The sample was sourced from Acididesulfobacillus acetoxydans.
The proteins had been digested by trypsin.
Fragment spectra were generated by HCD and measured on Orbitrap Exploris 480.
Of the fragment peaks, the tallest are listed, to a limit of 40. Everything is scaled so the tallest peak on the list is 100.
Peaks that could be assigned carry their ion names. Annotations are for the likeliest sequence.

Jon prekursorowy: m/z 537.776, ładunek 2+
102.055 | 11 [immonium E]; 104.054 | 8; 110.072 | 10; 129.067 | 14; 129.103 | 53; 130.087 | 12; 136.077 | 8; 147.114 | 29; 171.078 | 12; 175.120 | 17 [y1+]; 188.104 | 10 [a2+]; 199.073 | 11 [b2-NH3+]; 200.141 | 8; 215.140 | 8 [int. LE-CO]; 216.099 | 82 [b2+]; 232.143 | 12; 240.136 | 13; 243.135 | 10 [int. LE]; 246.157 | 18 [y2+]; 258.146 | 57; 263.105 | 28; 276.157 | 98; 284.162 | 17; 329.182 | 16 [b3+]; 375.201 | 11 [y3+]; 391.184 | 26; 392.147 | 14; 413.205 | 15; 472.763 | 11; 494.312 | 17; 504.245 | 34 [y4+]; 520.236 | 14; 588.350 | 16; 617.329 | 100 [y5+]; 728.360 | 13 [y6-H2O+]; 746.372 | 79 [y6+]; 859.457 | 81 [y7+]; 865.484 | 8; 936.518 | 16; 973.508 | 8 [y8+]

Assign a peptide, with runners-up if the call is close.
{"TNLELEEAR": "99%"}

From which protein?
Molybdopterin molybdenumtransferase (DEACI_0233, A0A8S0X148), residues 3 to 11.

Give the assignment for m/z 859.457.
The identity of the m/z 859.457 peak is y7+: the last 7 residues (LELEEAR), charge 1+.